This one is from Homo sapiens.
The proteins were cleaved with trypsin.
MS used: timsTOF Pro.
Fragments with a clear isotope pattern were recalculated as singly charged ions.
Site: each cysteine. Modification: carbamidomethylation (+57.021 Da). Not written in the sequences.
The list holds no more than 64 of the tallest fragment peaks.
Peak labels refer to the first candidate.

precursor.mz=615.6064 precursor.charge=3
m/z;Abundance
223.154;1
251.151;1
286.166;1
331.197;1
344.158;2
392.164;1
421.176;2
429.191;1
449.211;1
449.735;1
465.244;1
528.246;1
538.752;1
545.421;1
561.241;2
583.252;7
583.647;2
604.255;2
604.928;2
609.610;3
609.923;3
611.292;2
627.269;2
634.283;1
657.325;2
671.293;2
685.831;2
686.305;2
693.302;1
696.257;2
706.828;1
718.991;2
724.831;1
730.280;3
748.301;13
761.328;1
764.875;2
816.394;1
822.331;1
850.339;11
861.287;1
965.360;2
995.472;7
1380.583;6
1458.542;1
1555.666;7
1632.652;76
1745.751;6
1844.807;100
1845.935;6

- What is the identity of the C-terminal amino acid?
  Arginine, written R.

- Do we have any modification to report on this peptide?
  Yep: deamidation on N8 and deamidation on N13.

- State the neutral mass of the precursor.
  First m/z − 1.00728, then × 3: 1843.797 Da.

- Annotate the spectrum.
  y7 (850.339), y8 (965.360), y9^2+ (561.241), y11 (1380.583), y12^2+ (748.301), y13 (1632.652), y14 (1745.751), b4 (465.244), b8 (995.472), b11^2+ (671.293), b13 (1555.666), precursor-H2O^3+ (609.610), precursor-NH3^3+ (609.923), precursor (1844.807), int(IH) (251.151)

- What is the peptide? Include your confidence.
    VIHDVCRN[+0.9840]GECVN[+0.9840]DR, probability 99%

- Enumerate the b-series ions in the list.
  b4, b8, b11 and b13.